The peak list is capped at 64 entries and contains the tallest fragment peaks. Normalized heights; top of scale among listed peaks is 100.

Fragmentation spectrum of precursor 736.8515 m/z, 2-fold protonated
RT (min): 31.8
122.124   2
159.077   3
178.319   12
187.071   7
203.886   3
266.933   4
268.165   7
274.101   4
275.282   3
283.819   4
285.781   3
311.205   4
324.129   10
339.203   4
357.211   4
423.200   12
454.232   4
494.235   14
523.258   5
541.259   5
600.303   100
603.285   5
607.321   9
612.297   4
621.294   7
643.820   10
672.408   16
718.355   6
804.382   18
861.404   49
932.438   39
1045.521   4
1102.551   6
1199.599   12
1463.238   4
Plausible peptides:
1. DASPGLAGPSTGTEGR: 0.90
Monoisotopic mass: 1471.6903 Da
Mass error: -1.3 ppm
Explained intensity: 69%
Bonds covered: 7 of 15
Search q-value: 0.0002
Source protein: Sorting nexin-4 (FGENESH: predicted gene_2.584, A0A0K3C777)
Organism: Rhodotorula toruloides
Observed mass: 1471.688 Da
Stretches of unproven order: D1-A2, P9-R16
Peak identities: 159.077: a2 | 187.071: b2 | 268.165: internal PGL | 274.101: b3 | 339.203: internal PGLA | 523.258: y11++ | 541.259: b6 | 600.303: y13++ | 612.297: b7 | 643.820: y14++ | 804.382: y8 | 861.404: y9 | 932.438: y10 | 1045.521: y11 | 1102.551: y12 | 1199.599: y13

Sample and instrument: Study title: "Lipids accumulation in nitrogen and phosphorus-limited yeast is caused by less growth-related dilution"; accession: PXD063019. The study's record names Yarrowia lipolytica and Rhodotorula toruloides. Sample conditions: strain: IFO0880; material: cells; method: label-free data-dependent acquisition, Orbitrap Fusion Lumos. Peptides were generated by digestion with trypsin. Fragmentation: HCD.